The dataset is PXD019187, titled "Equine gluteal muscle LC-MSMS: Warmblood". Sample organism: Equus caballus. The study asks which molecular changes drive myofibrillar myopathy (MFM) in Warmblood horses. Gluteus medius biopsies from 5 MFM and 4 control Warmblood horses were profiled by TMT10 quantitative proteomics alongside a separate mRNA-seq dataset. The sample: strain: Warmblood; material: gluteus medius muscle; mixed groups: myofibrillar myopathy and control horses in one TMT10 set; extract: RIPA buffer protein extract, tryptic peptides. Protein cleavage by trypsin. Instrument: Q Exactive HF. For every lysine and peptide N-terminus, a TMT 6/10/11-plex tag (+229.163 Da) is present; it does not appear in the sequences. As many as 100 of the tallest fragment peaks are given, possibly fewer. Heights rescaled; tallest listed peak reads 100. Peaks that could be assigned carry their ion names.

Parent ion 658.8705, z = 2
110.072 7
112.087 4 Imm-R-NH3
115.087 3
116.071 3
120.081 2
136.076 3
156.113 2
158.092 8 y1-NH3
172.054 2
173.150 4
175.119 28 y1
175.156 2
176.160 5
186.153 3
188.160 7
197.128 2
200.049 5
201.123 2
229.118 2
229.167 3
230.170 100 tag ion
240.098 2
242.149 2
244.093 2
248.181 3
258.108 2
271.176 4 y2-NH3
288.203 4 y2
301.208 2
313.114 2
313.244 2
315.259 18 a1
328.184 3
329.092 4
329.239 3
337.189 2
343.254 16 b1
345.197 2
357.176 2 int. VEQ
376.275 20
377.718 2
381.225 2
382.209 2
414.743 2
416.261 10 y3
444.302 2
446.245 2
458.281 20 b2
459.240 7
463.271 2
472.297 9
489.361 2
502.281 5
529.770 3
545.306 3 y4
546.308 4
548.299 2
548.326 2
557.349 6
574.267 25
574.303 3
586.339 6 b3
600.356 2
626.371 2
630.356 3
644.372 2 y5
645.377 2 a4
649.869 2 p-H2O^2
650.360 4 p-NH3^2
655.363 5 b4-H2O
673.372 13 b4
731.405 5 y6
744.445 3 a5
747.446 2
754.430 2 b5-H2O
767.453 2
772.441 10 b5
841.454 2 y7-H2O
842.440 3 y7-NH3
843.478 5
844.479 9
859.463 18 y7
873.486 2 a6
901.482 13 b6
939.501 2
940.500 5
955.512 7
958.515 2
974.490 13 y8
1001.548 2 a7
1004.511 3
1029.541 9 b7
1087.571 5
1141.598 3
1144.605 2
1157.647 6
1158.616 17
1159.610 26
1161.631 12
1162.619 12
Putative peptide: IDQSVEQLR
ID confidence: confident, 99%
Alternative assignments: n/a
Modified residues: only the fixed ones
Molecular formula: C53[13C]4H98N15[15N]O19
Precursor error: -2.6 ppm
Share of listed intensity explained: 52%
Cleavages seen: 8 of 8
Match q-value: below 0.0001
Source protein: Apolipoprotein A-IV (APOA4, F6RZ27)
Protein positions: 215-223
Protein's organism: Equus caballus
Order not shown by the fragments: none